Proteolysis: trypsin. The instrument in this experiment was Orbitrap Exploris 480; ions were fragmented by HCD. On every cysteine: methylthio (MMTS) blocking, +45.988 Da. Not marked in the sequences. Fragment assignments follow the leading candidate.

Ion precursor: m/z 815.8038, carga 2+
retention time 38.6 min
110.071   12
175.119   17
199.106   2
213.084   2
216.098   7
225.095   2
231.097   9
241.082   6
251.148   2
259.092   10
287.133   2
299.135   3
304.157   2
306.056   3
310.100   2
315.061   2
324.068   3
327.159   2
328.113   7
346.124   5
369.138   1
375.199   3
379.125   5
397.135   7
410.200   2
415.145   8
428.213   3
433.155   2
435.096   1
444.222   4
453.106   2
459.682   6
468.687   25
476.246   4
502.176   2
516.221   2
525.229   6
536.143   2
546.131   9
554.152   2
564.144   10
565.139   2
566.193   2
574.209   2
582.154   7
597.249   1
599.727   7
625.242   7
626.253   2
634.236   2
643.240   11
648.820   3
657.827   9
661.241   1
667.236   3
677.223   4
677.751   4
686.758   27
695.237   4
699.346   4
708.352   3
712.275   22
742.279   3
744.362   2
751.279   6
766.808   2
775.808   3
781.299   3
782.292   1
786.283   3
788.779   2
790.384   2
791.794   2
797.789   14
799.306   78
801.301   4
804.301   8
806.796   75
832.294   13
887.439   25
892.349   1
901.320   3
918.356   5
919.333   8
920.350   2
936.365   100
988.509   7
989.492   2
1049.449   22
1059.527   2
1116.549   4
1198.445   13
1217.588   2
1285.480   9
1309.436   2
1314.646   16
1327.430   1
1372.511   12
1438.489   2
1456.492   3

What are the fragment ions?
175.12	y_1
375.20	y_3
476.25	y_4
625.24	y_5
712.28	y_6
799.31	y_7
936.37	y_8
468.69	y_8++
1049.45	y_9
525.23	y_9++
1198.45	y_10
599.73	y_10++
1285.48	y_11
643.24	y_11++
1372.51	y_12
686.76	y_12++
751.28	y_13++
259.09	b_2
346.12	b_3
433.16	b_4
582.15	b_5
695.24	b_6
832.29	b_7
919.33	b_8
1327.43	b_12
1456.49	b_13
287.13	y_2-NH3
781.30	y_7-H2O
918.36	y_8-H2O
459.68	y_8-H2O++
516.22	y_9-H2O++
634.24	y_11-H2O++
677.75	y_12-H2O++
742.28	y_13-H2O++
241.08	b_2-H2O
328.11	b_3-H2O
415.15	b_4-H2O
564.14	b_5-H2O
677.22	b_6-H2O
901.32	b_8-H2O
1309.44	b_12-H2O
231.10	a_2
804.30	a_7
806.80	prec-H2O++
251.15	internal-IH
306.06	internal-SSC-H2O
324.07	internal-SSC
110.07	Imm-H

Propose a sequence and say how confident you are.
EESSCIHSSCTAER
Certainty: 99%
Another precursor seems to contribute: NTTPTGATPPAGMASTR [z=2] - b_2 216.10, y_8 790.38, y_9 887.44, y_11 1059.53, y_12 1116.55, y_13 1217.59, y_14 1314.65